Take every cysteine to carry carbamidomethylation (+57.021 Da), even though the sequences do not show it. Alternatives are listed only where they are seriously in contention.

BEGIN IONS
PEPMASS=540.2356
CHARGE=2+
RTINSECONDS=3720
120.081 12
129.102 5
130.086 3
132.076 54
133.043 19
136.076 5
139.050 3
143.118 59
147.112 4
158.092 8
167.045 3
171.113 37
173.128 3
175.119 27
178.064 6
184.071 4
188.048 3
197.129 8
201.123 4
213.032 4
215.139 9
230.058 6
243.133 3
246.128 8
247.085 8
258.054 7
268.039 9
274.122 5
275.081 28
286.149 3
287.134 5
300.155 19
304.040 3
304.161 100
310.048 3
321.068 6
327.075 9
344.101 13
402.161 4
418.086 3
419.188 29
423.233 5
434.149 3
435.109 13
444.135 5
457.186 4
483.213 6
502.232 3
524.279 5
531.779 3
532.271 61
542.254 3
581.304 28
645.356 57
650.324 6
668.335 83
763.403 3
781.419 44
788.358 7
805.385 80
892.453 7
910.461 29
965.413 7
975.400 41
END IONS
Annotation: 175.119 [y1] | 304.161 [y2] | 419.188 [y3] | 532.271 [y4] | 645.356 [y5] | 805.385 [y6] | 965.413 [y7] | 483.213 [y7 2+] | 275.081 [b2] | 435.109 [b3] | 158.092 [y1-NH3] | 286.149 [y2-H2O] | 287.134 [y2-NH3] | 402.161 [y3-NH3] | 788.358 [y6-NH3] | 258.054 [b2-NH3] | 418.086 [b3-NH3] | 247.085 [a2] | 246.128 [internal-CI-CO] | 274.122 [internal-CI] | 321.068 [internal-CC] | 434.149 [internal-CCI] | 502.232 [internal-CILD] | 133.043 [immonium C(cam)]
Candidate: NCCILDER - firm
Mods: only the fixed ones | Molecular formula: C41H70N14O16S2 | Calculated mass: 1078.4536 Da | Mass error: +2.9 ppm | Matched intensity: 47% | Bonds covered: 7 of 7 | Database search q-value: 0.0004 | Order not fixed by the main ion series: none

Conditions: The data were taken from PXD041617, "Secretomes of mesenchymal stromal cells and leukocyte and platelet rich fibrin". The analysed material came from Homo sapiens. Cleaved with trypsin. Spectra from LTQ Orbitrap Elite, fragmentation method HCD.